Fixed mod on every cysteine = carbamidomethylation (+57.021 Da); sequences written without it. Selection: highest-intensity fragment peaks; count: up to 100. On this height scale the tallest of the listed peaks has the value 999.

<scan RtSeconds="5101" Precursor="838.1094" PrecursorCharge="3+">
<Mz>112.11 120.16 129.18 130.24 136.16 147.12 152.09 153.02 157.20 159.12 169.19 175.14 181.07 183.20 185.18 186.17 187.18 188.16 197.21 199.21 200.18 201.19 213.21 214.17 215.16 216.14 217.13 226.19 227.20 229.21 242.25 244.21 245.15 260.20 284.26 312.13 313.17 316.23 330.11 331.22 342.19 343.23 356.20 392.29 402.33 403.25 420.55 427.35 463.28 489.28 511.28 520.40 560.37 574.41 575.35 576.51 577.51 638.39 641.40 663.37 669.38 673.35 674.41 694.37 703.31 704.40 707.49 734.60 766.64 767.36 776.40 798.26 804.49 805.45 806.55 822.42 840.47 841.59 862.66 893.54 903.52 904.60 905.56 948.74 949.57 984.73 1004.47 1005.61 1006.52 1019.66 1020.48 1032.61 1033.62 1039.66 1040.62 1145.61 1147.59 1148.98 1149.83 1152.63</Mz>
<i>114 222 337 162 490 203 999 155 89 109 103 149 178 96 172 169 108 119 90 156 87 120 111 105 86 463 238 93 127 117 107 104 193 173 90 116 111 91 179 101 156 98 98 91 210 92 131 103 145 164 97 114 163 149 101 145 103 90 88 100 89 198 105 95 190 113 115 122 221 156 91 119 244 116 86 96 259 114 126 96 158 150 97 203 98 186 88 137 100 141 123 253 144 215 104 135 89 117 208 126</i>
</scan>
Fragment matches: 147.12 (y1+ +K), 260.20 (y2+ +L), 402.33 (y4+ +AA), 574.41 (y6+ +GD), 703.31 (y7+ +E), 840.47 (y8+ +H), 1039.66 (y10+ +AQ), 1152.63 (y11+ +L), 216.14 (b2+ +SQ), 129.18 (y1-H2O+), 242.25 (y2-H2O+), 822.42 (y8-H2O+), 188.16 (a2+), 120.16 (Imm-F), 841.59 (y8+ isotope), 1040.62 (y10+ isotope)
Peptide call: SQPPFFALMVELLAQHEGDAALK [90%]
Modifications: none
Precursor mass error: +9.2 ppm
Intensity explained: 20%
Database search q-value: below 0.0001
Protein's organism: Escherichia coli
Residues whose order the peaks leave open: S1-Q2, P3-L12, A14-Q15, G18-D19

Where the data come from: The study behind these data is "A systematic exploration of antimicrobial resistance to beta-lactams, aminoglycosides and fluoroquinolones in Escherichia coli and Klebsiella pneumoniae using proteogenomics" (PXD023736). The sample derives from Escherichia coli. Recorded for this sample: material: cell pellet; medium: Mueller-Hinton II broth; time: overnight culture. The protease here was trypsin. Fragmentation by HCD; spectra measured on Orbitrap Fusion Lumos. MS2 resolution: low (0.5 m/z tolerance).